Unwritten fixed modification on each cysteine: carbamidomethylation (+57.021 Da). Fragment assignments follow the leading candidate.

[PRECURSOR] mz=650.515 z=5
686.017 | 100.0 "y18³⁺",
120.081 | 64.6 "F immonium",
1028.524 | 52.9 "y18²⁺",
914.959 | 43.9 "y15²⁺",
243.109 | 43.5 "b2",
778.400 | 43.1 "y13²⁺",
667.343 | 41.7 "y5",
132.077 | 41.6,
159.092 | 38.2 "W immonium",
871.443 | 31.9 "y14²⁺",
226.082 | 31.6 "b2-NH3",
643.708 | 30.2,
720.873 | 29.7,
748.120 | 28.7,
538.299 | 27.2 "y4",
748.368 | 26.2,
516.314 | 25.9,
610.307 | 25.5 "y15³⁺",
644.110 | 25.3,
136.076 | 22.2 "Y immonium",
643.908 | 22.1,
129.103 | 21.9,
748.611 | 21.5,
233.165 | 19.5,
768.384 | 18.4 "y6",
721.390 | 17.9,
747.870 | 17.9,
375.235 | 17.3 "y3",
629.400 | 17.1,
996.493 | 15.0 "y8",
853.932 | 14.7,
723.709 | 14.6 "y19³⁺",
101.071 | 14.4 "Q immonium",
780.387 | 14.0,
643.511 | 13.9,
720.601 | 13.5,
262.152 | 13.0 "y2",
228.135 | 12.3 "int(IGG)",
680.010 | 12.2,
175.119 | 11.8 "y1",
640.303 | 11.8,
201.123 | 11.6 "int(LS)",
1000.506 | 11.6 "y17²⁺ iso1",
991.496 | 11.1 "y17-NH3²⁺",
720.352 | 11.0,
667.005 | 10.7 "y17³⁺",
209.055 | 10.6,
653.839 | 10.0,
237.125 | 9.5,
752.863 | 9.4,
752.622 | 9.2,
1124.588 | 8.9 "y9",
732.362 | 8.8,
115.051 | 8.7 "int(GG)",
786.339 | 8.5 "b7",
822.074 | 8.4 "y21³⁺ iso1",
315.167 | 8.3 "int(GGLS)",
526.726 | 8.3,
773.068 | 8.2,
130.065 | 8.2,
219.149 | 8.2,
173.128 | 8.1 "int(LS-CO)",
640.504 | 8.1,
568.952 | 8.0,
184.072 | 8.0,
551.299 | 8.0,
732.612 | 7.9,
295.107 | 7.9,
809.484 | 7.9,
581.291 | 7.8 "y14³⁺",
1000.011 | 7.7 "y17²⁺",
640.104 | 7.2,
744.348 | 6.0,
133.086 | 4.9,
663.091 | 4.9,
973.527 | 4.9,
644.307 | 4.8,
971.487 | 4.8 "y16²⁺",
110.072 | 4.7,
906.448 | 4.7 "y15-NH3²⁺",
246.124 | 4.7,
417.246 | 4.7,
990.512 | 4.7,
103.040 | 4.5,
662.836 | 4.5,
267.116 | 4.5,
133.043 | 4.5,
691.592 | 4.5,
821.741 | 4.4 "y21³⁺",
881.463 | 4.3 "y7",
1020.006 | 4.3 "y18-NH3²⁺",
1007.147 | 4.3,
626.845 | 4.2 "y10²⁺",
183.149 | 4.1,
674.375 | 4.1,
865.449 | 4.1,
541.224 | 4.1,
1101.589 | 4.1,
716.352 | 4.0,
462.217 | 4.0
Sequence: NQQDDGKM[+15.9949]FIGGLSWDTSKKDLTEYLSR
Reliability: 99%
Also possible: none close
PTMs: oxidation on M8
Chemical formula: C140H218N38O49S
Theoretical neutral mass: 3247.5456 Da
Intensity explained: 54%
Cleavages seen: 19 of 27
From protein: Heterogeneous nuclear ribonucleoprotein D-like (HNRNPDL, O14979)
Residues: 143-170
Protein's organism: Homo sapiens
Precursor neutral mass: 3247.539 Da

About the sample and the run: Material from Homo sapiens was analysed. The sample: strain: HEK293T; medium: DMEM with 10% fetal calf serum and 2 mM glutamine; method: Q Exactive, HCD, label-free. The digestion used trypsin. Precursors were fragmented using HCD.